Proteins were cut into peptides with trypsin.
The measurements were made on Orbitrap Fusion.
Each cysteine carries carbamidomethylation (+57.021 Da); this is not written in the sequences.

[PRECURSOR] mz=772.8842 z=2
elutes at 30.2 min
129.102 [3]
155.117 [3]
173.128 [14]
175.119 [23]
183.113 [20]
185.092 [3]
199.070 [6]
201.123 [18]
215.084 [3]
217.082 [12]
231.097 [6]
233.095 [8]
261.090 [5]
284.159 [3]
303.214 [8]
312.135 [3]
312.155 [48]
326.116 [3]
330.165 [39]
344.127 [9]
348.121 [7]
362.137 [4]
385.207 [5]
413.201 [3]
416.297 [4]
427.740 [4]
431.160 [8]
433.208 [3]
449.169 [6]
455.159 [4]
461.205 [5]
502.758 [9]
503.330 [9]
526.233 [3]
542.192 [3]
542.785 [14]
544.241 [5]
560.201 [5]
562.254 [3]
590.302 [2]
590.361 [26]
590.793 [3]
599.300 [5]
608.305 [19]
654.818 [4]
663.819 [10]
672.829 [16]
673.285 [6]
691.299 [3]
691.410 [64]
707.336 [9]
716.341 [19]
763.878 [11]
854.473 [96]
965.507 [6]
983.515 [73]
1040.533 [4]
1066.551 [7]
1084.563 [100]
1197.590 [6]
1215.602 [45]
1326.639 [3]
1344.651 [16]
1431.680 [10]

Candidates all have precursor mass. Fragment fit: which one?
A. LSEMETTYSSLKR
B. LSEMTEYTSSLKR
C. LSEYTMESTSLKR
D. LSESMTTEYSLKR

LSEMTEYTSSLKR, listed as B. The counts of b and y ions that match are 19 for A, 22 for B, 13 for C and 12 for D.

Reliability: confident, 99%
Peak assignments: 173.128: a2, 175.119: y1, 183.113: b2-H2O, 199.070: internal-SE-H2O, 201.123: b2, 215.084: internal-MT-H2O, 217.082: internal-SE, 231.097: internal-TE, 233.095: internal-MT, 261.090: internal-EM, 303.214: y2, 312.155: b3-H2O, 330.165: b3, 344.127: internal-EMT-H2O, 348.121: internal-SEM, 362.137: internal-EMT, 416.297: y3, 427.740: y7++, 433.208: a4, 449.169: internal-SEMT, 461.205: b4, 503.330: y4, 542.785: y9++, 544.241: b5-H2O, 562.254: b5, 590.361: y5, 599.300: y10-H2O++, 608.305: y10++, 663.819: y11-H2O++, 672.829: y11++, 673.285: b6-H2O, 691.299: b6, 691.410: y6, 707.336: y12-H2O++, 716.341: y12++, 763.878: prec-H2O++, 854.473: y7, 965.507: y8-H2O, 983.515: y8, 1066.551: y9-H2O, 1084.563: y9, 1197.590: y10-H2O, 1215.602: y10, 1326.639: y11-H2O, 1344.651: y11, 1431.680: y12